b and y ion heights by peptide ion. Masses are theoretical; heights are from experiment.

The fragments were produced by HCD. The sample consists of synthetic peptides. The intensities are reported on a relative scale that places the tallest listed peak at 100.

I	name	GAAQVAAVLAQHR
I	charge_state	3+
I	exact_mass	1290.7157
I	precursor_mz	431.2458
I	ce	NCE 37
mass/charge	int	Ion
129.066	54	b2
156.593	1	y2++
175.119	39	y1
200.103	79	b3
220.622	1	y3++
256.140	4	y4++
312.178	22	y2
312.682	17	y5++
328.162	4	b4
362.217	9	y6++
397.735	6	y7++
427.230	2	b5
433.254	6	y8++
440.236	29	y3
482.788	1	y9++
498.267	1	b6
511.274	93	y4
569.304	2	b7
582.336	1	y11++
624.358	100	y5
668.373	1	b8
723.426	36	y6
794.463	34	y7
865.500	39	y8
964.569	11	y9
$$$$

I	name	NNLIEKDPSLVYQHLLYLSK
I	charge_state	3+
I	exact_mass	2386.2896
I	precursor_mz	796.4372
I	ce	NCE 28
mass/charge	int	Ion
147.113	40	y1
229.093	100	b2
234.145	56	y2
342.177	99	b3
347.229	30	y3
437.263	29	y7++
455.261	25	b4
510.292	22	y4
582.824	34	y9++
584.304	9	b5
612.335	8	b11++
623.376	28	y5
632.358	17	y10++
736.460	23	y6
780.943	86	y13++
826.426	18	b14++
827.426	60	b7
838.456	22	y14++
873.519	55	y7
882.968	17	b15++
902.504	31	y15++
939.510	27	b16++
967.025	71	y16++
1001.578	29	y8
1011.511	18	b9
1021.041	28	b17++
1023.567	60	y17++
1077.583	10	b18++
1080.109	22	y18++
1121.099	9	b19++
1124.595	21	b10
1164.641	62	y9
1223.663	25	b11
1263.710	18	y10
$$$$

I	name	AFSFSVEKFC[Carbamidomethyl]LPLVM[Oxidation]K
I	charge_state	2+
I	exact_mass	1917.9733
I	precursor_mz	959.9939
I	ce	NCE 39
mass/charge	int	Ion
147.113	30	y1
219.113	92	b2
294.148	100	y2
306.145	54	b3
453.213	3	b4
506.301	4	y4
540.245	6	b5
603.353	42	y5
639.314	4	b6
716.438	5	y6
768.356	5	b7
876.468	6	y7
1023.537	5	y8
1043.520	13	b9
1203.550	12	b10
1316.634	11	b11
$$$$

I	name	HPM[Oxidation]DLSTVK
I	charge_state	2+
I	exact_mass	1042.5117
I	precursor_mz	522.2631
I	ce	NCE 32
mass/charge	int	Ion
147.113	53	y1
235.119	38	b2
246.181	14	y2
347.229	5	y3
434.261	4	y4
453.734	100	y8++
497.181	6	b4
547.345	12	y5
610.265	9	b5
662.372	10	y6
697.297	7	b6
798.345	21	b7
809.407	11	y7
897.413	8	b8
906.460	42	y8
$$$$

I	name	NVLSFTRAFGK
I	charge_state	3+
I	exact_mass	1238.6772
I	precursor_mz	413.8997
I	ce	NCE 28
mass/charge	int	Ion
147.113	5	y1
204.134	9	y2
214.119	16	b2
289.674	1	y5++
327.203	2	b3
340.198	10	y6++
351.203	3	y3
413.732	24	y7++
414.235	12	b4
422.240	2	y4
457.248	73	y8++
513.790	100	y9++
518.782	4	b9++
563.324	5	y10++
578.341	2	y5
679.389	12	y6
826.457	17	y7
913.489	20	y8
1026.573	1	y9
1036.557	2	b9
$$$$

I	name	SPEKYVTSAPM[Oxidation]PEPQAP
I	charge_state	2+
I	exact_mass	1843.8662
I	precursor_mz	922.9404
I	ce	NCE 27
mass/charge	int	Ion
187.108	19	y2
315.166	31	y3
412.219	100	y4
605.293	15	b5
638.314	42	y6
704.361	53	b6
805.409	26	b7
830.898	20	y15++
865.409	48	b16++
882.403	67	y8
892.441	34	b8
953.440	20	y9
963.478	73	b9
1207.566	39	b11
1433.662	67	b13
$$$$

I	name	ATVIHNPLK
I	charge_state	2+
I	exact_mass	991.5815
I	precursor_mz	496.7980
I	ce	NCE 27
mass/charge	int	Ion
147.113	30	y1
173.092	37	b2
260.197	5	y2
272.160	24	b3
304.679	14	y5++
318.677	3	b6++
357.250	36	y3
361.221	34	y6++
367.203	4	b7++
385.245	6	b4
410.756	83	y7++
423.745	1	b8++
461.279	52	y8++
471.293	42	y4
522.303	15	b5
608.352	100	y5
636.346	35	b6
721.436	93	y6
733.399	7	b7
820.504	56	y7
846.483	18	b8
921.552	4	y8
$$$$

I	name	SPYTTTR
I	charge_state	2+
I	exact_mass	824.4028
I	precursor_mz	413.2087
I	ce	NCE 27
mass/charge	int	Ion
175.119	4	y1
185.092	24	b2
276.167	3	y2
321.166	3	y5++
348.155	5	b3
369.693	69	y6++
377.214	22	y3
449.203	2	b4
478.262	74	y4
641.325	100	y5
651.298	1	b6
738.378	7	y6
$$$$